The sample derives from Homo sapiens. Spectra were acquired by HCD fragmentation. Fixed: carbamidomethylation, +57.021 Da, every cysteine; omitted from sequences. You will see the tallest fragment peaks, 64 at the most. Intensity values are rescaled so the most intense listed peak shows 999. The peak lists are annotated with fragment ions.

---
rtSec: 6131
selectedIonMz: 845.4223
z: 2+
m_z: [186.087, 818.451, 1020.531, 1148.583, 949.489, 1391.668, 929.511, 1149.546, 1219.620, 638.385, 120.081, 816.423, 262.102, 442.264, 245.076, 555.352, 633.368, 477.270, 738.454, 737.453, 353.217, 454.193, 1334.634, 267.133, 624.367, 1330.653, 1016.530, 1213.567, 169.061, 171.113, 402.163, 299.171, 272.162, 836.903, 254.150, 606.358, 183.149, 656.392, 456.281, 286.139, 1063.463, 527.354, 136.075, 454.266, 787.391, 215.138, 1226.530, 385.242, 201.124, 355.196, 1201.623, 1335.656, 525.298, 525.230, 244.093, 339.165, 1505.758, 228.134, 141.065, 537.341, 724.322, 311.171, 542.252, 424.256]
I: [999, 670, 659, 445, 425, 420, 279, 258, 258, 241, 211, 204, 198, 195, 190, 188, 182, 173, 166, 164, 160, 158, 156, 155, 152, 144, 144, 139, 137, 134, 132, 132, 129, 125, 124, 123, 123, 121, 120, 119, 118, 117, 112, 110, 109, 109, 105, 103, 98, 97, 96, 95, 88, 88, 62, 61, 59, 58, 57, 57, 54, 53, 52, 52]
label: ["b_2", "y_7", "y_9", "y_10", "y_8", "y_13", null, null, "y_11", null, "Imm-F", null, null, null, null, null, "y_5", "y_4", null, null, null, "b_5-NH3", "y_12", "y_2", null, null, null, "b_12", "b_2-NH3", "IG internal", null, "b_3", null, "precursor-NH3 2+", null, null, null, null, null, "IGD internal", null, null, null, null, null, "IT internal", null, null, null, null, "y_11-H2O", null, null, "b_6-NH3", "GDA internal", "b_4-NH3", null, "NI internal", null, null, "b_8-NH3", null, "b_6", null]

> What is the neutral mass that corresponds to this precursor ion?
The calculation (m/z − 1.00728) × 2 returns 1688.830 Da.

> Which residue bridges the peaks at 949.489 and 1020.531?
That is a gap of 71.042, so it matches alanine (A) (residue mass 71.037).

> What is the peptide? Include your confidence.
ANIGDAQAMGQRPITF
Confidence in the match: almost certain